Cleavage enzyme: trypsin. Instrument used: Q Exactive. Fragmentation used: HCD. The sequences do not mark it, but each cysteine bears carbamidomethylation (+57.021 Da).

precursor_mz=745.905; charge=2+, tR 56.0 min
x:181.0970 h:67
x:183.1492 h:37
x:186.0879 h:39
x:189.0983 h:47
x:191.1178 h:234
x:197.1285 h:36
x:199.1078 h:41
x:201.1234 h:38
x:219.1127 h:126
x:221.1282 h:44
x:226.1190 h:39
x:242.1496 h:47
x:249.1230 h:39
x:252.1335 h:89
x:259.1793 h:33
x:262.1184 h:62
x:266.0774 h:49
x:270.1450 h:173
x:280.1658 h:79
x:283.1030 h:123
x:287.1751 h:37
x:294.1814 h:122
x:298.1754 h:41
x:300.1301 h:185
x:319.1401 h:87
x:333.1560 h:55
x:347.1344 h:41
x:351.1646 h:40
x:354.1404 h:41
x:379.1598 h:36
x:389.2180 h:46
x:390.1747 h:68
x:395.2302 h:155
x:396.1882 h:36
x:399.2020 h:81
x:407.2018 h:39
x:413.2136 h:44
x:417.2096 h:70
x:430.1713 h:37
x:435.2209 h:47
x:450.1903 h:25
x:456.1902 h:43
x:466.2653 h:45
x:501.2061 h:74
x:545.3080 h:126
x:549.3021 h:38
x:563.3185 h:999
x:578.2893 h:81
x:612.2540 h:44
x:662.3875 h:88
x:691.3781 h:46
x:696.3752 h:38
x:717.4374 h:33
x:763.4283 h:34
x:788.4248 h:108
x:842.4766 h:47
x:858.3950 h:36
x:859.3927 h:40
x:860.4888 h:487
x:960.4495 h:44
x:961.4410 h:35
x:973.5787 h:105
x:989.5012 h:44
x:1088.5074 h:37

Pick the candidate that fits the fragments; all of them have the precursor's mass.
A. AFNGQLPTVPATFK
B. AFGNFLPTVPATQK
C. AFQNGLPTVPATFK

A, that is, AFNGQLPTVPATFK. How many b and y ions does each candidate match? 11 for A, 2 for B and 9 for C.

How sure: 99%
Explained peaks:
- 181.0970: int(PT-H2O)
- 186.0879: int(GQ)
- 191.1178: a2+
- 197.1285: int(VP)
- 199.1078: int(PT)
- 201.1234: int(TV)
- 219.1127: b2+
- 221.1282: int(TF-CO)
- 242.1496: int(QL)
- 249.1230: int(TF)
- 252.1335: int(PAT-H2O)
- 262.1184: int(FN)
- 270.1450: int(PAT)
- 280.1658: int(PTV-H2O)
- 294.1814: y2+
- 298.1754: int(PTV)
- 300.1301: int(NGQ)
- 319.1401: int(FNG)
- 333.1560: b3+
- 390.1747: b4+
- 395.2302: y3+
- 413.2136: int(NGQL)
- 466.2653: y4+
- 501.2061: b5-NH3+
- 545.3080: y5-H2O+
- 563.3185: y5+
- 662.3875: y6+
- 763.4283: y7+
- 842.4766: y8-H2O+
- 860.4888: y8+
- 973.5787: y9+